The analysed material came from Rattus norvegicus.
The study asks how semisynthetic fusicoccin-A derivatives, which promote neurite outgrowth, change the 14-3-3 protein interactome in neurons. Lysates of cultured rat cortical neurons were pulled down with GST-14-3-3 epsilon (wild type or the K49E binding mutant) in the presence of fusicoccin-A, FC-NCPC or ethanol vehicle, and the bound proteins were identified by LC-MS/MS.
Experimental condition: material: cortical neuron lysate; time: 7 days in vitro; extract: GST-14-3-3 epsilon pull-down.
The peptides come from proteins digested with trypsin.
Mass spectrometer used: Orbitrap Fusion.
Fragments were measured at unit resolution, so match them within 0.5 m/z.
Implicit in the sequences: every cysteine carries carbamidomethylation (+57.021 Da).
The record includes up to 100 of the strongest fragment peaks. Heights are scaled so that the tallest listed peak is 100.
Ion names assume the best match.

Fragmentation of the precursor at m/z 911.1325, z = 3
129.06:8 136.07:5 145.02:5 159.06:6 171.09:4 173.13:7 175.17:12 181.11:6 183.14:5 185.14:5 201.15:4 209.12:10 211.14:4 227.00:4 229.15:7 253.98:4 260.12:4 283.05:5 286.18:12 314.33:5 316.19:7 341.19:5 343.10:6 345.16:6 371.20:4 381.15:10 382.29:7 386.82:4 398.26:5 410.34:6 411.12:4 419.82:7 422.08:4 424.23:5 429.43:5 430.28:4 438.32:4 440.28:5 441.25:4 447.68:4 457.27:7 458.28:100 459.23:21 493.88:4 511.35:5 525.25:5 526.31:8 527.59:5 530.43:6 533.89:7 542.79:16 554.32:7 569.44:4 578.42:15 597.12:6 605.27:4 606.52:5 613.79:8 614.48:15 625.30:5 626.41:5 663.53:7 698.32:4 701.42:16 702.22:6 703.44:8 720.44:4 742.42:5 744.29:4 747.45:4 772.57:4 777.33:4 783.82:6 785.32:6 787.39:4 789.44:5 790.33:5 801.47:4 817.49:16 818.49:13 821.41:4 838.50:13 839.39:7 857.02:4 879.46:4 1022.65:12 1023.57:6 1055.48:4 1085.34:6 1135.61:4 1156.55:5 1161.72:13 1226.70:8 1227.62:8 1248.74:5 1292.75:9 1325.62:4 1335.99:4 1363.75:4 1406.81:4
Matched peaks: b(2) (173.13) | y(1) (175.17) | b(4)++ (209.12) | b(3) (286.18) | y(4)-H2O (440.28) | y(4) (458.28) | y(4) isotope (459.23) | a(5) or y(16)+++ (526.31) | b(12)++ (542.79) | b(5) (554.32) | b(13)++ (578.42) | b(14)++ (613.79) | b(6) (625.30) | y(7) (701.42) | y(7) isotope (702.22) | y(23)+++ or y(14)++ (703.44) | b(17)++ (742.42) | b(7) (785.32) | y(8)-NH3 (821.41) | y(8) (838.50) | y(8) isotope (839.39) | y(10) (1022.65) | y(10) isotope (1023.57) | y(11) (1135.61) | b(14) (1226.70) | b(14) isotope (1227.62) | y(12) (1248.74) | b(15) (1325.62) | y(14) (1406.81)
Best match: TALMHACAGGGGAAVASLLLAHGADPSVR (99%)
Elemental formula: C115H191N37O36S2; Intensity explained: 46%; Bonds covered: 17 of 28; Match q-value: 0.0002; Protein: Ankyrin repeat domain-containing protein 34A (Ankrd34a, Q5BJT1); Position in protein: 79-107; Taxon: Rattus norvegicus; Measured neutral mass: 2730.376 Da; Stretches of unproven order: T1-A2, A8-G12, A16-S17, L20-A21, G23-D25, P26-V28